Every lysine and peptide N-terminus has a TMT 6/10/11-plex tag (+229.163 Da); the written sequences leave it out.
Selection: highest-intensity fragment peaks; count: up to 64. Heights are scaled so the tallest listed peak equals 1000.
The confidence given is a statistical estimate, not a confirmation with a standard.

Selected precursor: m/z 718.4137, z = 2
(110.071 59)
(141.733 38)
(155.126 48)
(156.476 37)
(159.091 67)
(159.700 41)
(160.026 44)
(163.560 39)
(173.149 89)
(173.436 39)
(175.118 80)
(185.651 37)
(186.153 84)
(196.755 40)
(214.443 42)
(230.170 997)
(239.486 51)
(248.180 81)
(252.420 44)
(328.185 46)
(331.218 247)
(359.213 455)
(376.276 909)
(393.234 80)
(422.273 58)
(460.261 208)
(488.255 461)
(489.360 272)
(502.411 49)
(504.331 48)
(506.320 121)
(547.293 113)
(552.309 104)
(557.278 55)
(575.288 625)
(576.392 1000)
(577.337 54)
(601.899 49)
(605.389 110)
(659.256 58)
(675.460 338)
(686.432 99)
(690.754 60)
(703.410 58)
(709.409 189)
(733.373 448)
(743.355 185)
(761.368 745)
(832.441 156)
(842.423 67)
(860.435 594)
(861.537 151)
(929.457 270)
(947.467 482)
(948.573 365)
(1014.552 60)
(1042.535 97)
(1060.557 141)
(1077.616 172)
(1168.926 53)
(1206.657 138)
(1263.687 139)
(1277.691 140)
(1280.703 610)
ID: EESWVSIK [99%]
Molecular formula: C60[13C]8H108N12[15N]2O19 | Theoretical neutral mass: 1434.8124 Da | Precursor mass error: +0.3 ppm | Share of listed intensity explained: 77% | Order taken from the database: none
Fragment annotation: {"imm(W)": 159.091, "intact tag": 230.170, "a1": 331.218, "b1": 359.213, "y1": 376.276, "y5-H2O^2": 422.273, "a2": 460.261, "b2": 488.255, "y2": 489.360, "a3": 547.293, "b3-H2O": 557.278, "b3": 575.288, "y3": 576.392, "y4": 675.460, "p-H2O^2": 709.409, "a4": 733.373, "b4-H2O": 743.355, "b4": 761.368, "a5": 832.441, "b5-H2O": 842.423, "b5": 860.435, "y5": 861.537, "b6-H2O": 929.457, "b6": 947.467, "y6": 948.573, "b7-H2O": 1042.535, "b7": 1060.557, "y7": 1077.616}

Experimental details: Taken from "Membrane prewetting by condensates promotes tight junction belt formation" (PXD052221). Taxonomy: Canis lupus familiaris. The sample: strain: MDCK-II. Protein digestion was performed with trypsin. Acquired on Orbitrap Fusion Lumos.